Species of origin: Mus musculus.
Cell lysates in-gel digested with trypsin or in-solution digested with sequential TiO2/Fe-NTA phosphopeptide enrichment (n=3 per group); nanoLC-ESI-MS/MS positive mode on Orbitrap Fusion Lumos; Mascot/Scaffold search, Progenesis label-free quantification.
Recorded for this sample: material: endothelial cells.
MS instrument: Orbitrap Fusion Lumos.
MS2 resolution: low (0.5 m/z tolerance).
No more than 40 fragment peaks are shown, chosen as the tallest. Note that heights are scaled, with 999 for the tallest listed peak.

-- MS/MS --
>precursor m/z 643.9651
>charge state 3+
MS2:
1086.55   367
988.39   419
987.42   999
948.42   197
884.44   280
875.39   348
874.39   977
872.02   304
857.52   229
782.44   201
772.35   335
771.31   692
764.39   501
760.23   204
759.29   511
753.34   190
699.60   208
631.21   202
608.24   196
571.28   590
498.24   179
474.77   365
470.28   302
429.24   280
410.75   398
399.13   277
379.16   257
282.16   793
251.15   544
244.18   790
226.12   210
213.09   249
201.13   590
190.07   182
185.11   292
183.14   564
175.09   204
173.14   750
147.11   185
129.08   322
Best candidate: LHQLS[+79.9663]GSDQLEATAHSR
How sure: 55%
Not ruled out: LHQLSGS[+79.9663]DQLEATAHSR [45%]
Same sequence; the site is what is uncertain.
Protein match: C-Jun-amino-terminal kinase-interacting protein 4 (Spag9, Q58A65); Position in protein: 179-195; Protein's organism: Mus musculus
Interpreted peaks (first sequence): 175.09 (y1 +R) | 399.13 (y3 +HS) | 470.28 (y4 +A) | 571.28 (y5 +T) | 771.31 (y7 +EA) | 884.44 (y8 +L) | 608.24 (y11++ +SDQ) | 251.15 (b2 +LH) | 379.16 (b3 +Q) | 190.07 (b3++) | 753.34 (y7-H2O) | 410.75 (b8-H3PO4++) | 948.42 (b9-H3PO4) | 474.77 (b9-H3PO4++) | 498.24 (y9-NH3++ or y9-H2O++) | 631.21 (b12-H3PO4++ or a5) | 772.35 (y7 isotope)